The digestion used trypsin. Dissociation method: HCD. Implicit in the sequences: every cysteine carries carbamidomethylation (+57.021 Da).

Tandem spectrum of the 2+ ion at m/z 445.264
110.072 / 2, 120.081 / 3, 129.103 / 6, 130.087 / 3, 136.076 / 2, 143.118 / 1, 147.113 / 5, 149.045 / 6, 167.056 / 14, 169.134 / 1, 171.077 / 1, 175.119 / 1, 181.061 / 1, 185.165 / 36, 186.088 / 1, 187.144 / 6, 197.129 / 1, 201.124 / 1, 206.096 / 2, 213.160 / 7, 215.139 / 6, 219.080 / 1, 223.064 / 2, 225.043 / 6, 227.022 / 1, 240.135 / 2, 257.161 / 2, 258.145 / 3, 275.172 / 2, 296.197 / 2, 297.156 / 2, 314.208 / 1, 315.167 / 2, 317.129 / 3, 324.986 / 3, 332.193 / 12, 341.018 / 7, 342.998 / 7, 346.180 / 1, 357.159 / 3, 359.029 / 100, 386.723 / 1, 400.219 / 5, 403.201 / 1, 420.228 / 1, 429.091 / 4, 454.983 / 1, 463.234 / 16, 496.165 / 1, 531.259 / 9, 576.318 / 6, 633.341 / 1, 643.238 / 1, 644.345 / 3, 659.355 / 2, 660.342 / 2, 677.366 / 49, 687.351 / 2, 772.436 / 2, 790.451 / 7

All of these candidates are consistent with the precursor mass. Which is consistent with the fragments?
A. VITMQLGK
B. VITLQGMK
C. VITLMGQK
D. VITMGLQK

The answer is VITLMGQK, option C. Ion matches (b and y): 6 for A, 7 for B, 9 for C and 7 for D.

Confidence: 0.99
Annotation: 129.103 = y1-H2O; 130.087 = y1-NH3; 147.113 = y1; 185.165 = a2; 186.088 = int GQ; 187.144 = int IT-CO; 197.129 = int IT-H2O; 213.160 = b2; 215.139 = int IT; 257.161 = y2-H2O; 258.145 = y2-NH3; 275.172 = y2; 296.197 = b3-H2O; 314.208 = b3; 315.167 = y3-NH3; 317.129 = int MGQ; 332.193 = y3; 346.180 = int TLM; 386.723 = y7-H2O++; 403.201 = int TLMG; 463.234 = y4; 576.318 = y5; 659.355 = y6-H2O; 660.342 = y6-NH3; 677.366 = y6; 772.436 = y7-H2O; 790.451 = y7